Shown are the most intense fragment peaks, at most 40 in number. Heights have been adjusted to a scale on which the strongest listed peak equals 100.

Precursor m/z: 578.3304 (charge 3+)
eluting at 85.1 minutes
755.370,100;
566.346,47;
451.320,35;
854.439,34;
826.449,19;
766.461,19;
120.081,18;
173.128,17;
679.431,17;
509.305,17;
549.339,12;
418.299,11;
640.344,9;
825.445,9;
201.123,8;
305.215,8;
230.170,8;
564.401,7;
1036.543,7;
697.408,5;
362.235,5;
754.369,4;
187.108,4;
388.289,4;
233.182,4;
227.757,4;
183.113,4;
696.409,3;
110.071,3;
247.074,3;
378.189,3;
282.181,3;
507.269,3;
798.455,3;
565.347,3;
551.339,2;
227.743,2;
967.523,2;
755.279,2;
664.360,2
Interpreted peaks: 451.320 (y1 +K(+304.21)) | 566.346 (y2 +D) | 679.431 (y3 +I) | 766.461 (y4 +S) | 362.235 (b1 +(+304.21)-G) | 509.305 (b2 +F) | 640.344 (b3 +M) | 755.370 (b4 +D) | 854.439 (b5 +V) | 967.523 (b6 +I) | 1036.543 (b7-H2O) | 826.449 (a5) | 173.128 (int. IS-CO) | 183.113 (int. IS-H2O) | 201.123 (int. IS) | 247.074 (int. MD) | 120.081 (imm F) | 305.215 (cleaved tag)
Best hit: (+304.21)-GFMDVISIDK(+304.21)
Assignment confidence: 99%
Runners-up: -
Modified residues: a TMTpro tag on the N-terminus and a TMTpro tag on K10 | Formula: C66[13C]14H131N13[15N]4O22S | Share of listed intensity explained: 78% | Bond coverage: 9 of 9 | Observed mass: 1731.969 Da | Order taken from the database: none

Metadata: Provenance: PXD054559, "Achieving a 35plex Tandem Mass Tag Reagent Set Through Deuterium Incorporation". The sample derives from Homo sapiens. The sample: material: cells. enzyme=trypsin. Acquired with HCD fragmentation.